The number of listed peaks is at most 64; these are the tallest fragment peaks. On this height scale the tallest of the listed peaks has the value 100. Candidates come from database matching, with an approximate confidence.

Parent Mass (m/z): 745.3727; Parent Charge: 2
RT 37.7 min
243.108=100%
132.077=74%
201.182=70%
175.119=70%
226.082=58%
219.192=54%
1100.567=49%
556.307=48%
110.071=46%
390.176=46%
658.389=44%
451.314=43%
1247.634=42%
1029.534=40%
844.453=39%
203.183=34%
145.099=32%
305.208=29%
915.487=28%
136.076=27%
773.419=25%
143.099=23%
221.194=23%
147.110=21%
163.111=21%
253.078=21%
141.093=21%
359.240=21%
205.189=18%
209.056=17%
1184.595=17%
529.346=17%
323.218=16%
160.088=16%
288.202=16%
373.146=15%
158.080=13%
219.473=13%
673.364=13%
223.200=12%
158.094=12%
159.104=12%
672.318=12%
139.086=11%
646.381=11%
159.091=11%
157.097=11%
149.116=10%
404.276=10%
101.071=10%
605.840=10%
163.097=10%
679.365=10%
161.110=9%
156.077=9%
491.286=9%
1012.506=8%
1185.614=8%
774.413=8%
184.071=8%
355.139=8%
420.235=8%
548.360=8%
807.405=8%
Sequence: NQFANAADEAVAIR (0.99)
Calculated monoisotopic mass: 1488.7321 Da
Error: -0.8 ppm
Cleavages seen: 11 of 13
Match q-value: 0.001
Neutral mass: 1488.731 Da
Order taken from the database: N1-Q2, A10-V11
Ion assignments: Q immonium 101.071 | y1-17 158.094 | y1 175.119 | b2-17 226.082 | b2 243.108 | y2 288.202 | y3 359.240 | b3 390.176 | y5 529.346 | y6 658.389 | y7 773.419 | y8 844.453 | y9 915.487 | y10-17 1012.506 | y10 1029.534 | y11 1100.567 | y12 1247.634

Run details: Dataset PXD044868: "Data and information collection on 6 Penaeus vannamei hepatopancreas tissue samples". This one is from Penaeus vannamei. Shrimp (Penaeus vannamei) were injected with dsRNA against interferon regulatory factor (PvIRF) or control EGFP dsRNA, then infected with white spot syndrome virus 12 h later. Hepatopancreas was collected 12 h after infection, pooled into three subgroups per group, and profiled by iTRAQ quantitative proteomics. Sample conditions: material: hepatopancreas; treatment: white spot syndrome virus infection; time: 12 h post infection. The proteins underwent trypsin digestion. The instrument in this experiment was Q Exactive HF.